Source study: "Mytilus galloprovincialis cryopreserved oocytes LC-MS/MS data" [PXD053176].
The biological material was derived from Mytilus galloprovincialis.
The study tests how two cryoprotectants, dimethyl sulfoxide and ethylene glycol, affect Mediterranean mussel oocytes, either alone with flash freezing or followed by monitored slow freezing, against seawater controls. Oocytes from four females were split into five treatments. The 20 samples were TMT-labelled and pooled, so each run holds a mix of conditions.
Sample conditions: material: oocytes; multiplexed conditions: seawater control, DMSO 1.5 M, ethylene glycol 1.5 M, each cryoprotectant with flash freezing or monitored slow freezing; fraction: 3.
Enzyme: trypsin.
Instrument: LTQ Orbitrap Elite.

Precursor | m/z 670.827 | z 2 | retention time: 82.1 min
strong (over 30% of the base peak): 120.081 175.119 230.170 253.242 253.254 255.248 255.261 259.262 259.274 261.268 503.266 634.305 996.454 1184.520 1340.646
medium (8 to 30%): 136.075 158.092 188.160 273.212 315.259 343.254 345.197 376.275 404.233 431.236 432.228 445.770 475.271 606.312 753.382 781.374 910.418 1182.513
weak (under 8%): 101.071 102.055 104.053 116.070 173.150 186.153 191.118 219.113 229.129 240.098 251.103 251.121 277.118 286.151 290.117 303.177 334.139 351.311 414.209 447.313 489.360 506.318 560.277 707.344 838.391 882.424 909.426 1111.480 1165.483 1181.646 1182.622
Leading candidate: (tmt)-DSAMFEQGAR (confidence 0.99)
Modifications: a TMT 6/10/11-plex tag on the N-terminus | Calculated mass: 1339.6393 Da | Bonds covered: 8 of 9 | Order not fixed by the main ion series: G8-A9
Annotation:
101.07: imm. Q
102.06: imm. E
104.05: imm. M
120.08: imm. F
158.09: y1-NH3
175.12: y1
229.13: y2-NH3
230.17: intact tag
286.15: y3-NH3
290.12: internal SAM
303.18: y3
345.20: b1
404.23: a2
414.21: y4-NH3
431.24: y4
432.23: b2
475.27: a3
503.27: b3
560.28: y5
606.31: a4
634.31: b4
707.34: y6
753.38: a5
781.37: b5
838.39: y7
882.42: a6
909.43: y8
910.42: b6
996.45: y9
1340.65: p